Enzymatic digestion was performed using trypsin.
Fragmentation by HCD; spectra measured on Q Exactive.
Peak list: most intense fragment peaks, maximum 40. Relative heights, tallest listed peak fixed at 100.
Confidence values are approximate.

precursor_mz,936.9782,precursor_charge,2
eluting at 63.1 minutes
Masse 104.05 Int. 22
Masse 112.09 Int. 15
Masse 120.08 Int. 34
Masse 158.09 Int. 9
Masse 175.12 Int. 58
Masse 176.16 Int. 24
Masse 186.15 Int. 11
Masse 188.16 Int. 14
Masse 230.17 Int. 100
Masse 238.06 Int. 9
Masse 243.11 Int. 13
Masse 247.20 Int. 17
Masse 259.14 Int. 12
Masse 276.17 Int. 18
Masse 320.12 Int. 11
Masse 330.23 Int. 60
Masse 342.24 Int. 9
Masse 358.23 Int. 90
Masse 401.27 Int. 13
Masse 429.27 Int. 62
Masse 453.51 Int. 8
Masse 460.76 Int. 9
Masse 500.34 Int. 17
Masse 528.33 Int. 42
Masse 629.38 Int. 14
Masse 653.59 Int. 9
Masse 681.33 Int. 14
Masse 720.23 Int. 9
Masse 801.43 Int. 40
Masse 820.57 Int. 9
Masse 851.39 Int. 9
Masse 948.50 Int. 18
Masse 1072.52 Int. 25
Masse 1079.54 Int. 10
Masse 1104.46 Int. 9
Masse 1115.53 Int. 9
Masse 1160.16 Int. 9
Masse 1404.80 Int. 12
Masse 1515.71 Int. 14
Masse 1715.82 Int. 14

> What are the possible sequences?
1. [TMT6plex]-QAVTGDFMLNQYTR (0.99)

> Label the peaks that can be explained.
immonium M 104.05
immonium R-17 112.09
immonium F 120.08
y1-17 158.09
y1 175.12
intact tag 230.17
int(NQ) 243.11
y2-17 259.14
y2 276.17
int(GDF) 320.12
a1 330.23
b1 358.23
a2 401.27
b2 429.27
a3 500.34
b3 528.33
b4 629.38
y5 681.33
b6 801.43
b7 948.50
y8 1072.52
b8 1079.54
y13 1515.71